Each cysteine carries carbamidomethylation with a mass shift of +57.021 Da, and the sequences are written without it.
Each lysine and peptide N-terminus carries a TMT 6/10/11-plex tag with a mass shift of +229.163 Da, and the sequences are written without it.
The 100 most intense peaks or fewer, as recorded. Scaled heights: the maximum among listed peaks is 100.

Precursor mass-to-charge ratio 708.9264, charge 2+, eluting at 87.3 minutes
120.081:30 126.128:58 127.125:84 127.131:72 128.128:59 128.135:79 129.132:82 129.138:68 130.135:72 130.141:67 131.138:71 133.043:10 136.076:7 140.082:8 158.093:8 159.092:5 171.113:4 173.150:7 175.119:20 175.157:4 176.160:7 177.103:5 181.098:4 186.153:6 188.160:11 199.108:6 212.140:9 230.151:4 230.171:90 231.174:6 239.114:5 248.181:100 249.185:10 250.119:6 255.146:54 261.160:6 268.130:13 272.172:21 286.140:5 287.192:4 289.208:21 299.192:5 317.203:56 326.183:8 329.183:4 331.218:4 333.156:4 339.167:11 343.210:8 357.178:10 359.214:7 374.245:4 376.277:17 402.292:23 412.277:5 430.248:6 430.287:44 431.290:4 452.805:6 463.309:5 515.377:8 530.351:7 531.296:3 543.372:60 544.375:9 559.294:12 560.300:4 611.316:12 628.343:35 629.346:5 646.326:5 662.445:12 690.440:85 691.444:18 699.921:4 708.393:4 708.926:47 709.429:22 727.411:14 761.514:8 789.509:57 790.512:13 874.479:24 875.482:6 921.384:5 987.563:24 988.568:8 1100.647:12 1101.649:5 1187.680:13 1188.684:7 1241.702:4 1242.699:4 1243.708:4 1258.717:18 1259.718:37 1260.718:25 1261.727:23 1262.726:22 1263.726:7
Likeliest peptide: SILFVPTSAPR 99%
Modifications: only the fixed ones | Molecular formula: C63[13C]4H110N15[15N]O17 | Cleavages seen: 8 of 10 | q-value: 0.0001 | Source protein: Endoplasmin (Hsp90b1, P08113) | Location: 385-395 | Species: Mus musculus | Measured neutral mass: 1415.838 Da | Stretches of unproven order: P6-S8
What each peak is: 175.119: y1+, 272.172: y2+, 343.210: y3+, 628.343: y6+, 727.411: y7+, 874.479: y8+, 987.563: y9+, 1100.647: y10+, 317.203: b1+, 430.287: b2+, 543.372: b3+, 690.440: b4+, 789.509: b5+, 158.093: y1-NH3+, 255.146: y2-NH3+, 326.183: y3-NH3+, 611.316: y6-NH3+, 412.277: b2-H2O+, 289.208: a1+, 402.292: a2+, 515.377: a3+, 662.445: a4+, 761.514: a5+, 699.921: precursor-H2O++, 708.926: precursor++, 171.113: internal-PT-CO, 181.098: internal-PT-H2O, 199.108: internal-PT, 261.160: internal-LF, 268.130: internal-PTS-H2O, 286.140: internal-PTS, 357.178: internal-PTSA, 374.245: internal-ILF, 120.081: immonium F, 230.171: intact tag, 126.128: reporter ion, 127.125: reporter ion, 127.131: reporter ion, 128.128: reporter ion, 128.135: reporter ion, 129.132: reporter ion, 129.138: reporter ion, 130.135: reporter ion, 130.141: reporter ion, 131.138: reporter ion, 231.174: intact tag 13C, 431.290: b2+ 13C, 544.375: b3+ 13C, 629.346: y6+ 13C, 691.444: b4+ 13C, 709.429: precursor++ 13C, 790.512: b5+ 13C, 875.482: y8+ 13C, 988.568: y9+ 13C, 1101.649: y10+ 13C

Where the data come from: organism=Mus musculus. Sample details: material: spinal cord, Triton X-100 insoluble fraction; extract: 0.5% Triton X-100 insoluble fraction. The peptides result from digestion with trypsin. These spectra were measured on Orbitrap Fusion Lumos.